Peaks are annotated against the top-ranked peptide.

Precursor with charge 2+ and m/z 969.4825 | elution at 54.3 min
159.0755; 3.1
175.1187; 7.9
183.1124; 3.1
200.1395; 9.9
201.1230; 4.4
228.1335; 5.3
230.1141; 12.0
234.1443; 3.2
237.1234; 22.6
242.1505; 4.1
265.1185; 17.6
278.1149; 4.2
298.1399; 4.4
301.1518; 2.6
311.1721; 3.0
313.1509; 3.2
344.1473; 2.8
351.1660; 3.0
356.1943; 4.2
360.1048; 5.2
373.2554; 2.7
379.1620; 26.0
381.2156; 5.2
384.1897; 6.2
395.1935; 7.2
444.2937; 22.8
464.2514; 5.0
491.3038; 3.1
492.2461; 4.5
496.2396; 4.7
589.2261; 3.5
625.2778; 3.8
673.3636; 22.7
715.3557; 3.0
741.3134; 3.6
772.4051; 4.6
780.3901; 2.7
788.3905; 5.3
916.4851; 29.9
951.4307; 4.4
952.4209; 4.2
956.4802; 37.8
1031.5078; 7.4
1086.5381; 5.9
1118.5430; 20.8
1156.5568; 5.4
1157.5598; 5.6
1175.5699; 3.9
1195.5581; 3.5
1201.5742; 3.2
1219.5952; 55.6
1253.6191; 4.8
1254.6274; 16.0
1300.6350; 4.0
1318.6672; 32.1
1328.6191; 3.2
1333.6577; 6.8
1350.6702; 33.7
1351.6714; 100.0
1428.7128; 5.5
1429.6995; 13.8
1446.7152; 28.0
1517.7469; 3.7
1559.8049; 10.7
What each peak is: 175.1187 = y1, 373.2554 = y3, 444.2937 = y4, 1318.6672 = y12, 1446.7152 = y13, 1559.8049 = y14, 265.1185 = b2, 379.1620 = b3, 492.2461 = b4, 1428.7128 = y13-H2O, 1429.6995 = y13-NH3, 715.3557 = y13-NH3++, 237.1234 = a2, 351.1660 = a3, 464.2514 = a4, 356.1943 = internal NIQ
Peptide matches: {"TYNIQLNSDKDSDAVVR": "90%"}
Elemental formula: C81H132N24O31
Calculated mass: 1936.9490 Da
Precursor mass error: +0.7 ppm
Matched intensity: 29%
Backbone bonds with an ion: 7 of 16
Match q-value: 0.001
Observed mass: 1936.950 Da
Cleavage: one end was not made by the enzyme
Order not shown by the fragments: T1-Y2, L6-D13

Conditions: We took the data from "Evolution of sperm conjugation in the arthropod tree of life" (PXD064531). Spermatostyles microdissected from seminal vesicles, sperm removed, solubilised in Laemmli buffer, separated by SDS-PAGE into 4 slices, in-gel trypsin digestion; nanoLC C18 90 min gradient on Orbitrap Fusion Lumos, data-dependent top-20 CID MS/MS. Recorded for this sample: organism: Cuerna striata; material: spermatostyles (pooled from several males); extract: SDS-PAGE gel slice, in-gel tryptic digest; fraction: gel slice 2. Digested with trypsin. Measured on Orbitrap Fusion Lumos.